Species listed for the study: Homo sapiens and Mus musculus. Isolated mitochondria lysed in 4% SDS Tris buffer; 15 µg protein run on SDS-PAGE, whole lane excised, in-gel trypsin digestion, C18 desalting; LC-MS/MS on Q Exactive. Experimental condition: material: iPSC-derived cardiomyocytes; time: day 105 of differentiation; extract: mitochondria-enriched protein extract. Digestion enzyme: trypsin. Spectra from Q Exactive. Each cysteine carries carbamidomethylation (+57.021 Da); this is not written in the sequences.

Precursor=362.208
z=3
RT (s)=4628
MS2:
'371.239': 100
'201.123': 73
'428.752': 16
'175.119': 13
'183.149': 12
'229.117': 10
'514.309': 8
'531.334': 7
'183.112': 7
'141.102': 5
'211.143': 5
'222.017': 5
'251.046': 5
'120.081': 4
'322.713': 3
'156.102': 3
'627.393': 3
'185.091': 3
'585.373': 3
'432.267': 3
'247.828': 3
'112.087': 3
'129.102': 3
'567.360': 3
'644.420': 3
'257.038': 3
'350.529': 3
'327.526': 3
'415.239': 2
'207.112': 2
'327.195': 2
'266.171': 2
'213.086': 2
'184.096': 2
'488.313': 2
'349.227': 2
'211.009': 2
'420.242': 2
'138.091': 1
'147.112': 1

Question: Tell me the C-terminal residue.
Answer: Residue: arginine (R).

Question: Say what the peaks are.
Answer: y1 at 175.119, y3 at 432.267, y4 at 531.334, y4++ at 266.171, y5 at 644.420, y5++ at 322.713, y6++ at 371.239, y6+++ at 247.828, y7++ at 428.752, b2 at 229.117, y3-NH3 at 415.239, y4-NH3 at 514.309, y5-NH3 at 627.393, y7-NH3++ at 420.242, a2 at 201.123, internal PI-CO at 183.149, internal DP-CO at 185.091, internal PI at 211.143, internal DP at 213.086, internal PIVTR at 567.360, R-NH3 immonium at 112.087

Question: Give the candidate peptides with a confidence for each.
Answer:
1. DLDPIVTRR: 0.99